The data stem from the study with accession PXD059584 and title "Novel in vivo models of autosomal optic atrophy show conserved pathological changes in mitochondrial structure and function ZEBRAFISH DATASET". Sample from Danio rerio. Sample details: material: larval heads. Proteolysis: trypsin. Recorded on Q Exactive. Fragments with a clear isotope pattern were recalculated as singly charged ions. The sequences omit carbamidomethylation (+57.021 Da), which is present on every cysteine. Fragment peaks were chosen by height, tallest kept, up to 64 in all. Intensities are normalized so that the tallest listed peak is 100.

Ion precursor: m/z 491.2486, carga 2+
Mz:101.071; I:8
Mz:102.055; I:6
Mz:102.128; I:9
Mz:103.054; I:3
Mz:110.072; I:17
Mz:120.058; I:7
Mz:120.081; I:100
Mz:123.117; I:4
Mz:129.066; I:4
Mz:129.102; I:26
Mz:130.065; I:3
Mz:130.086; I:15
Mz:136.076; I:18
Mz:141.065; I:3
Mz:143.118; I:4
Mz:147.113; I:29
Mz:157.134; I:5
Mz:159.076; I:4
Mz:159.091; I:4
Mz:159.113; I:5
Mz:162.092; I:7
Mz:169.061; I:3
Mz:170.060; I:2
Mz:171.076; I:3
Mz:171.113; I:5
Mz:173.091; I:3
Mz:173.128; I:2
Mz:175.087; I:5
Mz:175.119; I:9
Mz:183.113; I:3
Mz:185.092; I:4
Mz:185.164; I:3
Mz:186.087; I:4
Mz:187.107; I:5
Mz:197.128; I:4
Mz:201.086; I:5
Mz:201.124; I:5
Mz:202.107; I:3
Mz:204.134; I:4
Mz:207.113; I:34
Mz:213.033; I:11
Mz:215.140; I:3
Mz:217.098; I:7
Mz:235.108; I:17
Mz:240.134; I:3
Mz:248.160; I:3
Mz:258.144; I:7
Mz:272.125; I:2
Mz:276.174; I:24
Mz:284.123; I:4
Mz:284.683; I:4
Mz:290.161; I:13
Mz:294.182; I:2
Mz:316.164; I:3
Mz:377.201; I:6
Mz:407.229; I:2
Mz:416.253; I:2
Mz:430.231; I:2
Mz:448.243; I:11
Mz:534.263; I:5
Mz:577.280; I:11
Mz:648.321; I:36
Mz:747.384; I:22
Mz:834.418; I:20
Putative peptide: FSVAEATEK
Conf.: 0.99
Other contenders: n/a
Mods: none
Calculated monoisotopic mass: 980.4815 Da
Precursor error: +1.2 ppm
Intensity explained: 63%
Bonds covered: 7 of 8
Source protein: Plectin isoform X1 (plecb, A0A8M9PDC8)
Taxon: Danio rerio
Labelled peaks: 147.113 [y1 +K] | 377.201 [y3 +TE] | 448.243 [y4 +A] | 577.280 [y5 +E] | 648.321 [y6 +A] | 747.384 [y7 +V] | 834.418 [y8 +S] | 235.108 [b2 +FS] | 534.263 [b5 +VAE] | 129.102 [y1-H2O] | 130.086 [y1-NH3] | 258.144 [y2-H2O] | 430.231 [y4-H2O] | 217.098 [b2-H2O] | 316.164 [b3-H2O] | 207.113 [a2] | 143.118 [internal VA-CO] | 159.113 [internal SV-CO] | 171.113 [internal VA] | 173.091 [internal AT] | 187.107 [internal SV] | 201.086 [internal AE] | 272.125 [internal AEA] | 102.055 [imm(E)] | 120.081 [imm(F)]